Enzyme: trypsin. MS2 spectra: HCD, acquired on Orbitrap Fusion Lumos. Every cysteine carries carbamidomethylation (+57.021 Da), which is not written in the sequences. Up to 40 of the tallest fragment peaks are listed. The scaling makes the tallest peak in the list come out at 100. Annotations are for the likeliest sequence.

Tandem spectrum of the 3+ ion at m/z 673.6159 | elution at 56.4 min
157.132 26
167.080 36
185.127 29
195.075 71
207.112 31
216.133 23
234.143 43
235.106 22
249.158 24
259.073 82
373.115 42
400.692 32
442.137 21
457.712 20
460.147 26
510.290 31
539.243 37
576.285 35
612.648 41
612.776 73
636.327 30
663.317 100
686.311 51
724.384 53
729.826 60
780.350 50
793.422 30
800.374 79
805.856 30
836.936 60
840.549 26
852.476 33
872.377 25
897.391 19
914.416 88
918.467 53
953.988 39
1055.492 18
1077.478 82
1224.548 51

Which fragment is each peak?
b2-CH4SO = 195.075, internal-SF-CO = 207.112, internal-SF = 235.106, b2 = 259.073, b3 = 373.115, y6++ = 400.692, b4-H2O = 442.137, y7++ = 457.712, b4 = 460.147, y8++ = 539.243, y4 = 576.285, y9++ = 612.776, y5 = 663.317, y10++ = 686.311, y11++ = 729.826, y12++ = 780.350, y6 = 800.374, y14-NH3++ = 872.377, y7-NH3 = 897.391, y7 = 914.416, y8 = 1077.478, y9 = 1224.548

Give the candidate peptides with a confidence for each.
  [Gln->pyro-Glu]-QM[Oxidation]NSTSFFYNHSSQWR [near certain]